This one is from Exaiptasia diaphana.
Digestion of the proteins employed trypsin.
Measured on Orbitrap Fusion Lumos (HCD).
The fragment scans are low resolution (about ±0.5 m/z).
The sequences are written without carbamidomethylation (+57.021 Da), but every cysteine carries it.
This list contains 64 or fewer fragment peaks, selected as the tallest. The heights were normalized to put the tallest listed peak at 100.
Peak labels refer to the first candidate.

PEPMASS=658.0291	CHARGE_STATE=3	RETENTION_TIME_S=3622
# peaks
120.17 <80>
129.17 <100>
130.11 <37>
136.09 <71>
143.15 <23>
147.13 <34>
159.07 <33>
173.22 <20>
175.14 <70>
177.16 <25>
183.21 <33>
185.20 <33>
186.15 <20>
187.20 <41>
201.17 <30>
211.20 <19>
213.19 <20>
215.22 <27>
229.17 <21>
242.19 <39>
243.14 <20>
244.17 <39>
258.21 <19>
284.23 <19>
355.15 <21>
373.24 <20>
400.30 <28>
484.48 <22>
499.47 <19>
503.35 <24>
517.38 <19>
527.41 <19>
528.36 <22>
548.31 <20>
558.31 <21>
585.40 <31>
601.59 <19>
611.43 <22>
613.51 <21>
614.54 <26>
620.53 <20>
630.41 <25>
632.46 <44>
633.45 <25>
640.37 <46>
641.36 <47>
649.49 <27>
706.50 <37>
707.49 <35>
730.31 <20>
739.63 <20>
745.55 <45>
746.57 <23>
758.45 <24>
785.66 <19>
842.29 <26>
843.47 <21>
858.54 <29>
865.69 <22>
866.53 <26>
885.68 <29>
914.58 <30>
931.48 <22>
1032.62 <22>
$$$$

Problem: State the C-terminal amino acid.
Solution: Arginine, symbol R.

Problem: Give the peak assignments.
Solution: 175.14: y(1); 242.19: b(2); 373.24: y(6)²⁺; 400.30: b(4); 484.48: b(9)-H2O²⁺; 503.35: y(4); 611.43: b(6)-H2O; 614.54: b(11)²⁺; 620.53: y(16)³⁺; 632.46: y(5); 730.31: y(12)²⁺ or a(7); 745.55: y(6); 746.57: y(6) 13C; 758.45: b(7); 858.54: y(7)

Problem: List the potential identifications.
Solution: LKGTNDELNELLESLKR, high, 99%

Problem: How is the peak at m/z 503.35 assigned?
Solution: Ion: y(4). m/z: 503.35. Corresponds to the last 4 residues (SLKR), charge 1+.

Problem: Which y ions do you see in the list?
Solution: y1, y4, y5, y6, y7 and y16.

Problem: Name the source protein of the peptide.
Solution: Myosin heavy chain (A0A913XA98), residues 1470 to 1486; the same sequence is also encoded elsewhere (other genes: 1).

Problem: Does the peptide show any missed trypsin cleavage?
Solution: Total missed: 2 (after K2 and K16).